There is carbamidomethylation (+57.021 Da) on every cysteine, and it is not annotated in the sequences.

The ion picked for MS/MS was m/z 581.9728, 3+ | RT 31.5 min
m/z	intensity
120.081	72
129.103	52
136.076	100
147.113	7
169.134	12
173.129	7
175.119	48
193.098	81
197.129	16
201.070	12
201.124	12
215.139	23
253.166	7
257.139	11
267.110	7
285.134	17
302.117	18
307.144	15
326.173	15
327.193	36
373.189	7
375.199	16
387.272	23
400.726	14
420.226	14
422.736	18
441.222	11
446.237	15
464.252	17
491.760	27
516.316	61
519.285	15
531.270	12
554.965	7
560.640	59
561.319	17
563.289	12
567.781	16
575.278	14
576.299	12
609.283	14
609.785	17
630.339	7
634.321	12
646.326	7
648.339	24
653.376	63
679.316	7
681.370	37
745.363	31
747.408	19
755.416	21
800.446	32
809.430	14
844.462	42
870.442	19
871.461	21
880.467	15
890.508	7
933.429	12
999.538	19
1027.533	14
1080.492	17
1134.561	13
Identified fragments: y1 +R at 175.12; y3 +LV at 387.27; y4 +E at 516.32; y5 +H at 653.38; y5^2+ at 327.19; y6 +F at 800.45; y6^2+ at 400.73; y8 +QA at 999.54; b4 at 531.27; b5 +V at 630.34; b6 +D at 745.36; b6^2+ at 373.19; b11^2+ at 679.32; y8-NH3^2+ at 491.76; b2-NH3 at 253.17; b6-CH4SO at 681.37; b7-CH4SO at 809.43; b8-CH4SO at 880.47; b9-CH4SO at 1027.53; p-CH4SO^3+ at 560.64; p-NH3^3+ at 576.30; imm. F at 120.08
Peptide candidates:
* IRM[Oxidation]NVDQAFHELVR (99%)
Chemical formula: C75H122N24O22S | Calculated monoisotopic mass: 1742.8886 Da | Error: +4.6 ppm | Share of listed intensity explained: 43% | Bonds covered: 8 of 13 | Source protein: Ras-related protein R-Ras2 (Rras2, P62071) | Taxon: Mus musculus | Stretches of unproven order: I1-N4, Q7-A8, L12-V13

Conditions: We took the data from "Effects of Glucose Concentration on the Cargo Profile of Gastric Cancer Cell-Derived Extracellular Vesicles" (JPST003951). Material from Mus musculus was analysed. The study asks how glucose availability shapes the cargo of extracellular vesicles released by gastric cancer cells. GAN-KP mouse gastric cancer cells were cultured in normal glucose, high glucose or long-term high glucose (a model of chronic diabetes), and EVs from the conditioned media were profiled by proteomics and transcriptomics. Sample conditions: strain: GAN-KP gastric cancer cells; material: extracellular vesicles from conditioned medium. Protease used: trypsin. The mass spectrometer was Q Exactive.